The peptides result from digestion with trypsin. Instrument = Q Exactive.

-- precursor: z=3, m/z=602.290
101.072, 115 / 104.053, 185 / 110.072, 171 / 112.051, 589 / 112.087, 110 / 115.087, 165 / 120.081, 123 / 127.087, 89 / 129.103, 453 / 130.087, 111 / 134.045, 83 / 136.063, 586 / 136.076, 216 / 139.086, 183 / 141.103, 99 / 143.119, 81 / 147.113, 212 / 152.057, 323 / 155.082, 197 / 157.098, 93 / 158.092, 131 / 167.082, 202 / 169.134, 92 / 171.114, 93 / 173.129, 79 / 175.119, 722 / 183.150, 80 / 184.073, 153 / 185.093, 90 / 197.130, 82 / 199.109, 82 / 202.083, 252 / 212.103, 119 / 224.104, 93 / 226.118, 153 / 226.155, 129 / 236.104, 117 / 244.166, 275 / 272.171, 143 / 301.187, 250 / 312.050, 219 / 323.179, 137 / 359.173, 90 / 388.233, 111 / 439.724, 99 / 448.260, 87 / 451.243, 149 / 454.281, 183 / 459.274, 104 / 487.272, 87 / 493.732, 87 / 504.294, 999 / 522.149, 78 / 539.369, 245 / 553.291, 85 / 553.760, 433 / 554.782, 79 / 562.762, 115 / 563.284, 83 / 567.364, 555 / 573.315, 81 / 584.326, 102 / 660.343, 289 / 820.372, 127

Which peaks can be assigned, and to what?
175.119 -> y_1 +R; 388.233 -> y_4 +AAA; 459.274 -> y_5 +A; 573.315 -> y_6 +N; 660.343 -> y_7 +S; 820.372 -> y_8 +C[Carbamidomethyl]; 454.281 -> b_4; 567.364 -> b_5 +L; 158.092 -> y_1-17; 493.732 -> y_10-98^2; 539.369 -> a_5; 112.087 -> R-17 immonium

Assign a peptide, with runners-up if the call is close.
RTPVLPGS[Phospho]PC[Carbamidomethyl]SNAAAAR, probability 99%

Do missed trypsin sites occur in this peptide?
Yes: after R1 (1 in all).